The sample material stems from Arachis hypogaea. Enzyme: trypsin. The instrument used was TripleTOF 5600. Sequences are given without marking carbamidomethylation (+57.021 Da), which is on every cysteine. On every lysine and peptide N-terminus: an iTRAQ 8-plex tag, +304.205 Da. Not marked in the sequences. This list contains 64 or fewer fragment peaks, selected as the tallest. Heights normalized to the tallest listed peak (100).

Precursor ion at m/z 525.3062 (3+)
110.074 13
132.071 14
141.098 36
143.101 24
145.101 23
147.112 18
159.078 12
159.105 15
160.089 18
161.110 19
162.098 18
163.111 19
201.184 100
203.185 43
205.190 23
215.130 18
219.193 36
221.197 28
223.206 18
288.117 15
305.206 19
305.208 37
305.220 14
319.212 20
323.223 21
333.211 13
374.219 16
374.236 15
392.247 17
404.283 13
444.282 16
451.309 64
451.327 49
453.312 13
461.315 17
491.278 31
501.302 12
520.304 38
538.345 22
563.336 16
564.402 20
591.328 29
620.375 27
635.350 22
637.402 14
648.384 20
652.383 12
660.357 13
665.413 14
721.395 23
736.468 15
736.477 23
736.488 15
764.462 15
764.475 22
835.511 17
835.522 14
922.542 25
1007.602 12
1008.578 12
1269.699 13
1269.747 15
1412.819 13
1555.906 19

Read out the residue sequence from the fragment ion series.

For the precursor at m/z 525.3062 in charge state 3+, the neutral mass is 1572.897 Da.

y series, C-terminal residue first, counted from water plus a proton (19.018):
y1 451.327: +432.309 = K(+304.21)
y2 538.345: +87.018 = S
y3 652.383: +114.038 = N
End of the y ladder to MH+: 921.52 = residues not identified by this step

b fragments, read from the N-terminus, starting with one proton (1.007):
b1 461.315: +460.308 = R with the terminal +304.21
b3 665.413: +204.098 = a mass that would fit F + G
b4 764.475: +99.062 = V
b5 835.511: +71.036 = A
b6 922.542: +87.031 = S
Last b ion to MH+ minus water: 633.35 = residues not identified by this step

Reading, N- to C-terminus: R[204.098]VASNSK (unresolved stretches are given as masses).

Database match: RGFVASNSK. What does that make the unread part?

The gap of 204.098 is GF, calculated 204.090.
Whole peptide: calculated 1572.920 Da, measured 1572.897.

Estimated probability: 99%
Assigned peaks:
451.327,y1+
922.542,b6+
736.477,a4+
538.345,y2+
764.475,b4+
648.384,b3-NH3+
835.511,b5+
461.315,b1+
637.402,a3+
665.413,b3+
333.211,b3++
501.302,b2-NH3+
652.383,y3+